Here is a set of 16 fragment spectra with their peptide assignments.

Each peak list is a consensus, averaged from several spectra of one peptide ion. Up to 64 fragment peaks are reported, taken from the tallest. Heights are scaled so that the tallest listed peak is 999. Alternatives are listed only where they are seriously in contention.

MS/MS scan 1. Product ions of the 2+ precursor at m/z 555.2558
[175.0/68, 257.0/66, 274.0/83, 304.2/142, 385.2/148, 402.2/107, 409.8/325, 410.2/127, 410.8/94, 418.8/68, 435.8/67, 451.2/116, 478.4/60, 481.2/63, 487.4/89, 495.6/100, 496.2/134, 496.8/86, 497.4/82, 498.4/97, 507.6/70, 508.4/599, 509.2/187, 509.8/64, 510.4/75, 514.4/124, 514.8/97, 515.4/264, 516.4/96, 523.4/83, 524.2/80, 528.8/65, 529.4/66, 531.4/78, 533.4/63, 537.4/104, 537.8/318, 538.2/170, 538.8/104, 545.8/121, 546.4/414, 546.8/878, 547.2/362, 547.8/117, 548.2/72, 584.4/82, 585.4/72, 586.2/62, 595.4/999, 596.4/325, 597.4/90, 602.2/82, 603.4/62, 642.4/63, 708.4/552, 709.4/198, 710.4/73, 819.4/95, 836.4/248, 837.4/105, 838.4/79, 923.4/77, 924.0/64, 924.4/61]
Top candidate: WSQLSGM[Oxidation]ER, 0.99
Modified residues: oxidation on M7; Molecular formula: C46H72N14O16S; Intensity explained: 49%; Cleavages seen: 7 of 8; Species: Danio rerio
What each peak is: 304.2 -> y2, 385.2 -> b3-NH3, 402.2 -> b3, 418.8 -> y7++, 451.2 -> y3, 508.4 -> y4, 509.2 -> y4 M+1, 515.4 -> b4, 516.4 -> b4 M+1, 546.4 -> parent-H2O++, 584.4 -> b5-H2O, 595.4 -> y5, 596.4 -> y5 M+1, 602.2 -> b5, 642.4 -> b6-NH3, 708.4 -> y6, 709.4 -> y6 M+1, 819.4 -> y7-NH3, 836.4 -> y7, 837.4 -> y7 M+1, 923.4 -> y8

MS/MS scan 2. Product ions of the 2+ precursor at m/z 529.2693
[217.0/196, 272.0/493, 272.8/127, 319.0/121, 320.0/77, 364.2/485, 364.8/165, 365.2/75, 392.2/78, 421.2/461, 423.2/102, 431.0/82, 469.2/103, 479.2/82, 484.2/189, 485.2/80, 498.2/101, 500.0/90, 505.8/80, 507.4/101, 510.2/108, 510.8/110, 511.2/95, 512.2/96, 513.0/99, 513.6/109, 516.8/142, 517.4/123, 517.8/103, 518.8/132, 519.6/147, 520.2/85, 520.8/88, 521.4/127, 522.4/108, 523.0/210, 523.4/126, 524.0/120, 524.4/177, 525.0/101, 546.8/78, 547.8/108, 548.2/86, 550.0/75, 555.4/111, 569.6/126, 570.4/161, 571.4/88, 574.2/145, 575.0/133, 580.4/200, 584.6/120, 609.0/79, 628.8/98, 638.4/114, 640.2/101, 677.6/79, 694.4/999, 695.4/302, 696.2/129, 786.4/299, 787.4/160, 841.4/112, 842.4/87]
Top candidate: SEFPLPDPR, 0.95
Modified residues: none; Molecular formula: C48H72N12O15; Intensity explained: 41%; Cleavages seen: 4 of 8
What each peak is: 217.0 -> b2, 272.0 -> y2, 364.2 -> b3, 421.2 -> y7++, 484.2 -> y4, 485.2 -> y4 M+1, 520.2 -> parent-H2O++, 574.2 -> b5, 694.4 -> y6, 695.4 -> y6 M+1, 786.4 -> b7, 787.4 -> b7 M+1, 841.4 -> y7

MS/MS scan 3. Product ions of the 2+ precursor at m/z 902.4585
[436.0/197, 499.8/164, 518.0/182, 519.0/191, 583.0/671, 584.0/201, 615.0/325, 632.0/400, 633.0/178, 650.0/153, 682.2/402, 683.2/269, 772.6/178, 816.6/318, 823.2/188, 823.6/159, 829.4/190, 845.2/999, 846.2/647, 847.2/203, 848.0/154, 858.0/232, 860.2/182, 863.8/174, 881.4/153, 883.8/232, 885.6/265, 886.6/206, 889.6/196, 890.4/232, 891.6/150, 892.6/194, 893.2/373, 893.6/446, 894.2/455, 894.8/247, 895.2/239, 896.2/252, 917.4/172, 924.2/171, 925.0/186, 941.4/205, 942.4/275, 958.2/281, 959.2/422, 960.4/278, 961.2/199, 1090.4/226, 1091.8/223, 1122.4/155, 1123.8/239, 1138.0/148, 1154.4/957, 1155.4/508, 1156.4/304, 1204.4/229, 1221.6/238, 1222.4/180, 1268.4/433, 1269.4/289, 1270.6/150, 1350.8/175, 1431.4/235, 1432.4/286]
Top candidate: SATIYNPVIYVFM[Oxidation]NR, 0.99
Modified residues: oxidation on M13; Molecular formula: C83H126N20O23S; Intensity explained: 44%; Cleavages seen: 9 of 14; Species: Danio rerio
What each peak is: 436.0 -> y3, 518.0 -> b5-H2O, 583.0 -> y4, 584.0 -> y4 M+1, 632.0 -> b6-H2O, 650.0 -> b6, 682.2 -> y5, 823.2 -> y13++, 845.2 -> y6, 893.6 -> parent-H2O++, 894.2 -> parent-NH3++, 958.2 -> y7, 959.2 -> b9, 1122.4 -> b10, 1154.4 -> y9, 1155.4 -> y9 M+1, 1204.4 -> b11-NH3, 1268.4 -> y10, 1269.4 -> y10 M+1, 1431.4 -> y11

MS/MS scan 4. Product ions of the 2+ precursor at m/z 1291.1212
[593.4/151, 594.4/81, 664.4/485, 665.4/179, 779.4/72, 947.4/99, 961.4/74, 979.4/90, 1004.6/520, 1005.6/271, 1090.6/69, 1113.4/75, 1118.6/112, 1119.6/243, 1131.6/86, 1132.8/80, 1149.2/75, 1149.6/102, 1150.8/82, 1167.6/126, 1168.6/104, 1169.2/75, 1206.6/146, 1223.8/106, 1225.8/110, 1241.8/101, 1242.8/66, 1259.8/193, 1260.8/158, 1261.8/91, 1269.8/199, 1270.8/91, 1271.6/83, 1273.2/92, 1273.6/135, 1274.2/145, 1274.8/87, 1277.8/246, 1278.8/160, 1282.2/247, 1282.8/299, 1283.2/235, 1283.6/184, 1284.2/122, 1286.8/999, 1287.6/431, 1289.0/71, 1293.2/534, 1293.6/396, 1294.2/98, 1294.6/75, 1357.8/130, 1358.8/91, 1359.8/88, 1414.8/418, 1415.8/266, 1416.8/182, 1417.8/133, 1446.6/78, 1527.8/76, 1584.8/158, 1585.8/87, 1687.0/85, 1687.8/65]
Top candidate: TFMLSTSQTGLGAPANGPADAGPYTR, 0.90
Modified residues: none; Molecular formula: C111H173N31O38S; Intensity explained: 47%; Cleavages seen: 10 of 25
What each peak is: 593.4 -> y5, 664.4 -> y6, 665.4 -> y6 M+1, 779.4 -> y7, 1004.6 -> y10, 1005.6 -> y10 M+1, 1118.6 -> y11, 1149.6 -> b11-H2O, 1167.6 -> b11, 1168.6 -> b11 M+1, 1206.6 -> b12-H2O, 1277.8 -> b13-H2O, 1278.8 -> b13-H2O M+1, 1282.2 -> parent-H2O++, 1286.8 -> y13, 1357.8 -> y14, 1358.8 -> y14 M+1, 1414.8 -> y15, 1415.8 -> y15 M+1, 1527.8 -> y16, 1584.8 -> y17, 1585.8 -> y17 M+1

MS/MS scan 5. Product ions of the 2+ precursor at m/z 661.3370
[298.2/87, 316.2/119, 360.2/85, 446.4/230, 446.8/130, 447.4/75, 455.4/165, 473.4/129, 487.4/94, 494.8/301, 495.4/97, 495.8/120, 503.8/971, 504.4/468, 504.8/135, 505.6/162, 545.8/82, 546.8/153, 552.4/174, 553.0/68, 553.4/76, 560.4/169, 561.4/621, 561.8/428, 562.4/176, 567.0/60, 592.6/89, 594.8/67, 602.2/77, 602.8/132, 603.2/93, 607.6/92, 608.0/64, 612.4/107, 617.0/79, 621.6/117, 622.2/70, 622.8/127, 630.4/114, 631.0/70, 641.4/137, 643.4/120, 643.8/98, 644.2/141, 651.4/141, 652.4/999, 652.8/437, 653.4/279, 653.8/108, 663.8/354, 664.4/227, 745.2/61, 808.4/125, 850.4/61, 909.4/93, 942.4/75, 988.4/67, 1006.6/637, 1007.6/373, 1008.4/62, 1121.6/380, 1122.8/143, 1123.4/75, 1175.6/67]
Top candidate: VTDPTM[Oxidation]TSLNVK, 0.99
Modified residues: oxidation on M6; Molecular formula: C55H96N14O21S; Intensity explained: 44%; Cleavages seen: 8 of 11
What each peak is: 298.2 -> b3-H2O, 316.2 -> b3, 360.2 -> y3, 455.4 -> y4-H2O or y8++, 473.4 -> y4, 503.8 -> y9++, 560.4 -> y5, 561.4 -> y10++, 643.4 -> b6-H2O or y6-H2O, 652.4 -> parent-H2O++, 808.4 -> y7, 909.4 -> y8, 988.4 -> y9-H2O, 1006.6 -> y9, 1007.6 -> y9 M+1, 1121.6 -> y10, 1175.6 -> b11

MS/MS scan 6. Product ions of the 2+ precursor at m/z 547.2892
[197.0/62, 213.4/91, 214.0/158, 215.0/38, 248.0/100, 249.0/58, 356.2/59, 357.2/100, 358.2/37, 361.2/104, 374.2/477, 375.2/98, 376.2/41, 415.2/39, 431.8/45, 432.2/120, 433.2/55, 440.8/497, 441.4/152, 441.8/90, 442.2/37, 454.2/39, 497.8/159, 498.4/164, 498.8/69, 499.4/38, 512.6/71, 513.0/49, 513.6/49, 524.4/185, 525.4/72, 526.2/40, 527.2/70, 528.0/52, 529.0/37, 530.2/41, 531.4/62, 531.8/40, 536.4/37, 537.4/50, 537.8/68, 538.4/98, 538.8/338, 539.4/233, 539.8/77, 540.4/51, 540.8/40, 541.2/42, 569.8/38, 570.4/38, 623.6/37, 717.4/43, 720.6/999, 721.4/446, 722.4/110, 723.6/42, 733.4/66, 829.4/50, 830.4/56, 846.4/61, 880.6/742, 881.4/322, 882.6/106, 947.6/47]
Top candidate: VNC[Carbamidomethyl]PVYITK, 0.99
Modified residues: carbamidomethylation on C3; Molecular formula: C49H80N12O14S; Intensity explained: 63%; Cleavages seen: 7 of 8
What each peak is: 197.0 -> b2-NH3, 214.0 -> b2, 248.0 -> y2, 356.2 -> b3-H2O, 357.2 -> b3-NH3, 361.2 -> y3, 374.2 -> b3, 375.2 -> b3 M+1, 440.8 -> y7++, 454.2 -> b4-NH3, 497.8 -> y8++, 524.4 -> y4, 525.4 -> y4 M+1, 538.4 -> parent-H2O++, 570.4 -> b5, 720.6 -> y6, 721.4 -> y6 M+1, 733.4 -> b6, 829.4 -> b7-NH3, 846.4 -> b7, 880.6 -> y7, 881.4 -> y7 M+1, 947.6 -> b8

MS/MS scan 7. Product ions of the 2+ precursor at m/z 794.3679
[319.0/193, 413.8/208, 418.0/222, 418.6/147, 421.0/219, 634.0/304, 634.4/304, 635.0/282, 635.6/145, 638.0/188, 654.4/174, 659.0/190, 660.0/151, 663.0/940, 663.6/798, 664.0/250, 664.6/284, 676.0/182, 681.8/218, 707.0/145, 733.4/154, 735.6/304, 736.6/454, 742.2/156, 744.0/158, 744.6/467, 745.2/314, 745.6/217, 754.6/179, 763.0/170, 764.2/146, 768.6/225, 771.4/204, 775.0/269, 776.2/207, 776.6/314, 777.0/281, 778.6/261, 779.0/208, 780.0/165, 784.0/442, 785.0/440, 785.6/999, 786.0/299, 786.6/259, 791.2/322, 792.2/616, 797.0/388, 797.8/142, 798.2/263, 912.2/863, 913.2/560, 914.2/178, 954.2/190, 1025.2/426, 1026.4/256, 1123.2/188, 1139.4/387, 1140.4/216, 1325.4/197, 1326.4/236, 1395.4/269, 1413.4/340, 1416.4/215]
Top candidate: VYGENIDYSEKDR, 0.99
Modified residues: none; Molecular formula: C68H102N18O26; Intensity explained: 40%; Cleavages seen: 9 of 12
What each peak is: 418.0 -> y3, 421.0 -> a4, 634.0 -> y5, 659.0 -> b6-NH3, 663.0 -> y11++, 676.0 -> b6, 744.6 -> y12++, 785.6 -> parent-H2O++, 791.2 -> b7, 797.0 -> y6, 912.2 -> y7, 913.2 -> y7 M+1, 954.2 -> b8, 1025.2 -> y8, 1139.4 -> y9, 1140.4 -> y9 M+1, 1325.4 -> y11, 1395.4 -> b12-H2O, 1413.4 -> b12

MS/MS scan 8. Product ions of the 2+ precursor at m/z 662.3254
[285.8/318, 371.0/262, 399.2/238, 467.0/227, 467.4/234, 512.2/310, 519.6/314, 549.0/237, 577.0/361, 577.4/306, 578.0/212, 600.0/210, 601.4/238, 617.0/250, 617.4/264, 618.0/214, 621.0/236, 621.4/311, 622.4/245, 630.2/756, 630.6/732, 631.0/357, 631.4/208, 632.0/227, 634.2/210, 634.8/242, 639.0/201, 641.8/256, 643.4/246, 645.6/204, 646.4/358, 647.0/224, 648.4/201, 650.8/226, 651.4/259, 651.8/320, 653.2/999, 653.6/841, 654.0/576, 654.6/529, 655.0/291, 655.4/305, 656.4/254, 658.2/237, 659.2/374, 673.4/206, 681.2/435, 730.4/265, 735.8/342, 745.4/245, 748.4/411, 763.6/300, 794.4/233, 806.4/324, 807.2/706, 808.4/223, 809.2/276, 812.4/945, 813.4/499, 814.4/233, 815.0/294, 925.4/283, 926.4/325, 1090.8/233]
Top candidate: VADLLMYM[Oxidation]HSK, 0.98
Modified residues: oxidation on M8; Molecular formula: C58H94N14O17S2; Intensity explained: 24%; Cleavages seen: 6 of 10; Species: Danio rerio
What each peak is: 371.0 -> y3 or a4, 399.2 -> b4, 512.2 -> b5, 519.6 -> y8++, 577.4 -> y9++, 643.4 -> b6, 653.2 -> parent-H2O++, 681.2 -> y5, 806.4 -> b7, 812.4 -> y6, 813.4 -> y6 M+1, 925.4 -> y7

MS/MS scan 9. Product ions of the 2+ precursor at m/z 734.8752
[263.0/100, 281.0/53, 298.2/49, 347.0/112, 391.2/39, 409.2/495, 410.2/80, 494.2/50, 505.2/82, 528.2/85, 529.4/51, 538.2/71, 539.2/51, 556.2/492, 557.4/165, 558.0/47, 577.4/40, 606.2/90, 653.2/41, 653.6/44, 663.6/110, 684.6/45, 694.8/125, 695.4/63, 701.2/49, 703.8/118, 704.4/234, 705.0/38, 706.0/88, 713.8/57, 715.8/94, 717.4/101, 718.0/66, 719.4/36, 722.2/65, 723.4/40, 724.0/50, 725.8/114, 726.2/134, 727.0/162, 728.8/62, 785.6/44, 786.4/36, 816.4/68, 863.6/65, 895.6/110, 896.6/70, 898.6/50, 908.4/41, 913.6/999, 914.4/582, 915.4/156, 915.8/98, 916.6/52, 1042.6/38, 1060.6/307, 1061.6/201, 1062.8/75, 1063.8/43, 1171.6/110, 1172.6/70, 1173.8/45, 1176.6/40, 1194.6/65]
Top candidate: [Acetyl]-THQFPPLTTEQK, 0.99
Modified residues: acetylation on the N-terminus; Molecular formula: C66H101N17O21; Intensity explained: 61%; Cleavages seen: 9 of 11; Species: Danio rerio
What each peak is: 263.0 -> b2-H2O, 281.0 -> b2, 391.2 -> b3-H2O, 409.2 -> b3, 410.2 -> b3 M+1, 505.2 -> y4, 528.2 -> a4, 538.2 -> b4-H2O, 556.2 -> b4, 606.2 -> y5, 653.2 -> b5, 663.6 -> y11++, 719.4 -> y6, 726.2 -> parent-H2O++, 816.4 -> y7, 863.6 -> b7, 895.6 -> y8-H2O, 913.6 -> y8, 914.4 -> y8 M+1, 1042.6 -> y9-H2O, 1060.6 -> y9, 1061.6 -> y9 M+1, 1171.6 -> y10-NH3, 1172.6 -> y10-NH3 M+1, 1176.6 -> b10-H2O, 1194.6 -> b10

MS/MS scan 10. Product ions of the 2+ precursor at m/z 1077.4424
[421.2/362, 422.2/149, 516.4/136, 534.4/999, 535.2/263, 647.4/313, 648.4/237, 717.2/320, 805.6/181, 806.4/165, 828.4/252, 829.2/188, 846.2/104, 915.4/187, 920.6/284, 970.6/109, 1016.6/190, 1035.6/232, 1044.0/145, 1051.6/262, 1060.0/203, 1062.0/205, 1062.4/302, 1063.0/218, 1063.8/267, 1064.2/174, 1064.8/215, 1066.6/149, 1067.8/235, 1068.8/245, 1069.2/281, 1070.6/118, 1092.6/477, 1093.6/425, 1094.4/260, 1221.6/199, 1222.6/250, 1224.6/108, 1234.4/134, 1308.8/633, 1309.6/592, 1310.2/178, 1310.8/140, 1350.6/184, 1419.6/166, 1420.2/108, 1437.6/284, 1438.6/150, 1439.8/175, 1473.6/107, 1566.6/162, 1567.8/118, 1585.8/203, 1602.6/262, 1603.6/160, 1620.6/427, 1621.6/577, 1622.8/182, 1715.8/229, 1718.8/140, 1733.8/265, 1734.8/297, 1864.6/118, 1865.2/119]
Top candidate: SEQDQEESEGDDSAIIMDR, 0.99
Modified residues: none; Molecular formula: C83H132N24O41S; Intensity explained: 50%; Cleavages seen: 12 of 18; Species: Danio rerio
What each peak is: 421.2 -> y3, 516.4 -> y4-H2O, 534.4 -> y4, 647.4 -> y5, 717.2 -> b6, 805.6 -> y7, 828.4 -> b7-H2O, 846.2 -> b7, 915.4 -> b8-H2O, 920.6 -> y8, 1035.6 -> y9, 1062.4 -> b9, 1068.8 -> parent-H2O++, 1092.6 -> y10, 1221.6 -> y11, 1234.4 -> b11, 1308.8 -> y12, 1419.6 -> b13-NH3 or y13-H2O, 1437.6 -> y13, 1438.6 -> y13 M+1, 1566.6 -> y14, 1602.6 -> b15-H2O, 1620.6 -> b15, 1715.8 -> b16-H2O, 1733.8 -> b16, 1734.8 -> b16 M+1, 1864.6 -> b17

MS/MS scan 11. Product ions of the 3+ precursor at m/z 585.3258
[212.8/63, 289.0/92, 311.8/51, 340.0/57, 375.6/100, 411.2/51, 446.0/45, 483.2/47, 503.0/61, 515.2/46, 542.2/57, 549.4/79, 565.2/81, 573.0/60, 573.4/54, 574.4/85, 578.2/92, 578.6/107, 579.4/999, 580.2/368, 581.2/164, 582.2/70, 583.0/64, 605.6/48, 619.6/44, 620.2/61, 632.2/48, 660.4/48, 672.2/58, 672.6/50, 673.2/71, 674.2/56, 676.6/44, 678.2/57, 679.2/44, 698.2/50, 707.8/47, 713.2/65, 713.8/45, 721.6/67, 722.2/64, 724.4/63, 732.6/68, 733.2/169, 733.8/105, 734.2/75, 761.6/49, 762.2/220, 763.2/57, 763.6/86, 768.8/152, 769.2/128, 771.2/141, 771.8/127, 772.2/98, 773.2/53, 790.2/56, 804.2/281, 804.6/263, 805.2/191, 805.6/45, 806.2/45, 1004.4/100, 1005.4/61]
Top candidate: VLVVGNPANTNC[Carbamidomethyl]LIAAK, 0.99
Modified residues: carbamidomethylation on C12; Molecular formula: C76H132N22O23S; Intensity explained: 35%; Cleavages seen: 6 of 16
What each peak is: 289.0 -> y3, 375.6 -> b8++, 411.2 -> b4, 503.0 -> y9++, 565.2 -> b6-NH3, 579.4 -> parent-H2O+++, 733.2 -> b14++, 768.8 -> b15++, 771.8 -> y15++, 804.6 -> b16++, 1004.4 -> y9, 1005.4 -> y9 M+1

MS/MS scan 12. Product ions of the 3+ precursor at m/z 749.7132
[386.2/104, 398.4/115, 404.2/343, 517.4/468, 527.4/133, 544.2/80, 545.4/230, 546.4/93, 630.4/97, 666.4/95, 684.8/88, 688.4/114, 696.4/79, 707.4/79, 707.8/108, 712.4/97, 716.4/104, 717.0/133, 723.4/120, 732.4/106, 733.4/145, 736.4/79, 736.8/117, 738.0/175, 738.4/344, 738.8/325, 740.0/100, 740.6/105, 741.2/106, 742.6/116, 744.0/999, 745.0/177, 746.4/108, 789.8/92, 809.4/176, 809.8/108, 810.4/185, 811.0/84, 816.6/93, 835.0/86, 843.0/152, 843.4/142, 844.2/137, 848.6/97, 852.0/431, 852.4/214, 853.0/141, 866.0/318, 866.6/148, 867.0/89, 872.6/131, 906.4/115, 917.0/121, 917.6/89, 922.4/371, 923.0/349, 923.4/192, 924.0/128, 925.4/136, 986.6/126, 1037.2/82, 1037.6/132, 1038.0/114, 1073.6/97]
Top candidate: VGIGAFPTEQSNETGELLQTR, 0.90
Modified residues: none; Molecular formula: C96H155N27O35; Intensity explained: 44%; Cleavages seen: 10 of 20; Species: Danio rerio
What each peak is: 398.4 -> b5, 404.2 -> y3, 517.4 -> y4, 527.4 -> b6-H2O, 544.2 -> b11++, 545.4 -> b6, 546.4 -> b6 M+1, 630.4 -> y5, 688.4 -> y12++, 707.4 -> b14-H2O++, 716.4 -> b14++, 744.0 -> parent-H2O+++, 809.4 -> b16++, 816.6 -> y7, 852.0 -> y15++, 866.0 -> b17++, 872.6 -> b9, 917.6 -> y8, 922.4 -> b18++, 986.6 -> b19++, 1037.2 -> b20++ or y19-H2O++

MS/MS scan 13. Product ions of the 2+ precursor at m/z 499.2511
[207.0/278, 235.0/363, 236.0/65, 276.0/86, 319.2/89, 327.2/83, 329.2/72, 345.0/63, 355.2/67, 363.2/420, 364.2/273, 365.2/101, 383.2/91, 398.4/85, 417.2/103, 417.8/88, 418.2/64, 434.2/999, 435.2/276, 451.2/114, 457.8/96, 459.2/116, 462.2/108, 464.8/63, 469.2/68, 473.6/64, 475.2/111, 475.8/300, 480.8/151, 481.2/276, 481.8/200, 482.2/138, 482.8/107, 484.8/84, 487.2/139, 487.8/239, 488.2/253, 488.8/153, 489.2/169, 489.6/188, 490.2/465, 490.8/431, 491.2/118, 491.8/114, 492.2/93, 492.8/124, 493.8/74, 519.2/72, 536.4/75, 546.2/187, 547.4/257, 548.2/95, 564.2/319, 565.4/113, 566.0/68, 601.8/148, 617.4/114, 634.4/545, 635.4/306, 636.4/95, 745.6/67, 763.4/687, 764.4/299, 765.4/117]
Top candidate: YAESLASTR, 0.99
Modified residues: none; Molecular formula: C42H68N12O16; Intensity explained: 44%; Cleavages seen: 6 of 8
What each peak is: 235.0 -> b2, 363.2 -> y3, 364.2 -> b3, 417.2 -> y4-NH3, 417.8 -> y8++, 434.2 -> y4, 435.2 -> y4 M+1, 451.2 -> b4, 490.2 -> parent-H2O++, 547.4 -> y5, 564.2 -> b5, 634.4 -> y6, 763.4 -> y7, 764.4 -> y7 M+1

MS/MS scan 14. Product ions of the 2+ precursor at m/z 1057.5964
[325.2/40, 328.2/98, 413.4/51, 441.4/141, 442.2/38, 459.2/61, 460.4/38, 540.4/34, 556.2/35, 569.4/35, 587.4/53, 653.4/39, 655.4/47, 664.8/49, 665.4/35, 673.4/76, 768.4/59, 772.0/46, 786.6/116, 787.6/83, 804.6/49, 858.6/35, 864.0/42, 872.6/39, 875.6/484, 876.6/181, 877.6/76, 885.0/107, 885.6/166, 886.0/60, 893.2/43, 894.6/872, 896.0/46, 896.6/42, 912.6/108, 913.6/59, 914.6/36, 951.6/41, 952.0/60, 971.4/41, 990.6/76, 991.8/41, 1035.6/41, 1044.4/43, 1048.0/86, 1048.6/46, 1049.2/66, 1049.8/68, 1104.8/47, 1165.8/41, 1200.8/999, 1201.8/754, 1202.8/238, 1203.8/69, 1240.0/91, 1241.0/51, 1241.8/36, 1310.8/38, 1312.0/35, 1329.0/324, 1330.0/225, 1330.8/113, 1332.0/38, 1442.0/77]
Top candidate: VIDPFTIKPLDASTIVASAR, 0.90
Modified residues: none; Molecular formula: C96H160N24O29; Intensity explained: 51%; Cleavages seen: 8 of 19
What each peak is: 328.2 -> b3, 655.4 -> b6-H2O, 673.4 -> b6, 786.6 -> b7, 804.6 -> y8, 858.6 -> y9-NH3, 875.6 -> y9, 876.6 -> y9 M+1, 896.6 -> b8-H2O, 951.6 -> y18++, 990.6 -> y10, 1200.8 -> y12, 1201.8 -> y12 M+1, 1240.0 -> b11, 1241.0 -> b11 M+1, 1329.0 -> y13, 1330.0 -> y13 M+1, 1442.0 -> y14

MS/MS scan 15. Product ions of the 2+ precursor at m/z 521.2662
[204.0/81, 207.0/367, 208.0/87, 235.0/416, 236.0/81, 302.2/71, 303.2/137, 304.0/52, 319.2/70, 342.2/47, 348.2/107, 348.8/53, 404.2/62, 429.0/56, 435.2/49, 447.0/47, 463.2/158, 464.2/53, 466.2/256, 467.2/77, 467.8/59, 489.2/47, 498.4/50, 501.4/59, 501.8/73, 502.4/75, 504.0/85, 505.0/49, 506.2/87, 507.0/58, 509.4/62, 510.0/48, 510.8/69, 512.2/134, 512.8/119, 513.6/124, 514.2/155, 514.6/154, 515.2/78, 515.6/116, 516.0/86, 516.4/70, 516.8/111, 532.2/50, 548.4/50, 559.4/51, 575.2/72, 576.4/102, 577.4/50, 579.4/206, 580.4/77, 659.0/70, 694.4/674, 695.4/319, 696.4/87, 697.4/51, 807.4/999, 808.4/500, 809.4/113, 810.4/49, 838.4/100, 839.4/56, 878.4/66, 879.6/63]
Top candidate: YAIDIFDGK, 0.99
Modified residues: none; Molecular formula: C49H72N10O15; Intensity explained: 62%; Cleavages seen: 6 of 8
What each peak is: 204.0 -> y2, 207.0 -> a2, 235.0 -> b2, 302.2 -> y3-NH3, 319.2 -> y3, 348.2 -> b3, 404.2 -> y7++, 435.2 -> a4, 463.2 -> b4, 464.2 -> b4 M+1, 466.2 -> y4, 467.2 -> y4 M+1, 512.2 -> parent-H2O++, 576.4 -> b5, 577.4 -> b5 M+1, 579.4 -> y5, 580.4 -> y5 M+1, 694.4 -> y6, 695.4 -> y6 M+1, 807.4 -> y7, 808.4 -> y7 M+1, 838.4 -> b7, 839.4 -> b7 M+1

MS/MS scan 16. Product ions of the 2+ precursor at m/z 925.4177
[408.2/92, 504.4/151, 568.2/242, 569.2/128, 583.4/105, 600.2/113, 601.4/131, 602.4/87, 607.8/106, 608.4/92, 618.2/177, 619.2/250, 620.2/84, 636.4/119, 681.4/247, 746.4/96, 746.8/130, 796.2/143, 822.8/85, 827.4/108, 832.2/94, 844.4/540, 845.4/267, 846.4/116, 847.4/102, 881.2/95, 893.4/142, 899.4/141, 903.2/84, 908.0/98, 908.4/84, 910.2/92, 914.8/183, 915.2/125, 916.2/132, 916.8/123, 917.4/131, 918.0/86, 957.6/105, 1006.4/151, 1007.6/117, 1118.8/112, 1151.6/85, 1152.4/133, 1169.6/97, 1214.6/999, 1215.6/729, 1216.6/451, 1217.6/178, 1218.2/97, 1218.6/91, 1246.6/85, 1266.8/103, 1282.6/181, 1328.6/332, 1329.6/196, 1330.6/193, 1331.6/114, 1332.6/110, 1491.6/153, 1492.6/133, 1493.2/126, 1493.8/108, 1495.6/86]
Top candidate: TSAVYNPC[Carbamidomethyl]IYIC[Carbamidomethyl]M[Oxidation]NK, 0.99
Modified residues: carbamidomethylation on C8, carbamidomethylation on C12 and oxidation on M13; Molecular formula: C79H124N20O25S3; Intensity explained: 53%; Cleavages seen: 8 of 14; Species: Danio rerio
What each peak is: 408.2 -> y3, 568.2 -> y4, 607.8 -> y9++, 619.2 -> b6-NH3, 620.2 -> b6-NH3 M+1, 636.4 -> b6, 681.4 -> y5, 746.4 -> y11++, 827.4 -> y6-NH3, 844.4 -> y6, 845.4 -> y6 M+1, 893.4 -> b8, 957.6 -> y7, 1006.4 -> b9, 1007.6 -> b9 M+1, 1151.6 -> b10-H2O, 1169.6 -> b10, 1214.6 -> y9, 1215.6 -> y9 M+1, 1282.6 -> b11, 1328.6 -> y10, 1329.6 -> y10 M+1, 1491.6 -> y11, 1492.6 -> y11 M+1

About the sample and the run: The sample material stems from Danio rerio. Fragmentation was carried out by CID. Fragment masses are of low resolution, good to about 0.5 m/z.